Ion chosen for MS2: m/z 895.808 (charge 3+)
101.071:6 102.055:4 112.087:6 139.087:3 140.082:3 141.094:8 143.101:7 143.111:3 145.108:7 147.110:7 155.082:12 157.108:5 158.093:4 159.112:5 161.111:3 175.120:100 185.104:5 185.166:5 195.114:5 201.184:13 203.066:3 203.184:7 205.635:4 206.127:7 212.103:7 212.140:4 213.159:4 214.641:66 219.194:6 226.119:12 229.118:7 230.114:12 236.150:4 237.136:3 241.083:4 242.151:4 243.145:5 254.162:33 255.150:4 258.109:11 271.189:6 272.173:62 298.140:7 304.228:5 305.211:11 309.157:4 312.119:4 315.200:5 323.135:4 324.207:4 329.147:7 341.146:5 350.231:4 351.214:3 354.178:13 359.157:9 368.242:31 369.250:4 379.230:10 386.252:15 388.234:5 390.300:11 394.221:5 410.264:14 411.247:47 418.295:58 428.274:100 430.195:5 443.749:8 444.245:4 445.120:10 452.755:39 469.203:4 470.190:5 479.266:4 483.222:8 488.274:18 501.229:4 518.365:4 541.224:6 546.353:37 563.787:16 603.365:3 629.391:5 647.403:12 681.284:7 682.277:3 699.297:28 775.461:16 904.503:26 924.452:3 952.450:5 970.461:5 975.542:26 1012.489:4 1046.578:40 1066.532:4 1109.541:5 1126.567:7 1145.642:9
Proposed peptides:
1. (itraq8)-IQTQEAAVIDSVPGAQETDPRR (prob. 99%)
Modifications: an iTRAQ 8-plex tag on the N-terminus
Formula: C106[13C]7H189N34[15N]O40
Intensity explained: 64%
Source protein: POP1 homolog, ribonuclease P/MRP subunit (Pop1, D4AE75)
Position in protein: 748-769
Observed mass: 2684.402 Da
Assigned peaks: immonium Q (101.071); immonium E (102.055); immonium R-NH3 (112.087); int(PG) (155.082); y1-H2O (157.108); y1-NH3 (158.093); y1 (175.120); int(VI-CO) (185.166); int(DS) (203.066); y3-NH3 2+ (206.127); int(QT-H2O) (212.103); int(VI) (213.159); y3 2+ (214.641); int(PGA) (226.119); int(ID) (229.118); int(QT) (230.114); int(AAV) (242.151); int(PR) (254.162); int(QE) (258.109); intact tag (305.211); int(QEA) (329.147); int(TQE-H2O) (341.146); int(PGAQ) (354.178); int(TQE) (359.157); a1 (390.300); y3-H2O (410.264); y3-NH3 (411.247); b1 (418.295); y3 (428.274); int(TQEA) (430.195); int(PGAQE) (483.222); a2 (518.365); b2 (546.353); y10 2+ (563.787); b3-H2O (629.391); b3 (647.403); b4 (775.461); b5 (904.503); b6 (975.542); y9-NH3 (1012.489); b7 (1046.578); y10-NH3 (1109.541); y10 (1126.567); b8 (1145.642)

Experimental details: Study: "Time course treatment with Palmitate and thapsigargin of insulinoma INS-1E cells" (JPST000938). Material from Rattus rattus was analysed. Recorded for this sample: material: INS-1E insulinoma cells; strain: INS-1E. Proteins were subjected to digestion with trypsin. Acquired on LTQ Orbitrap Velos with HCD.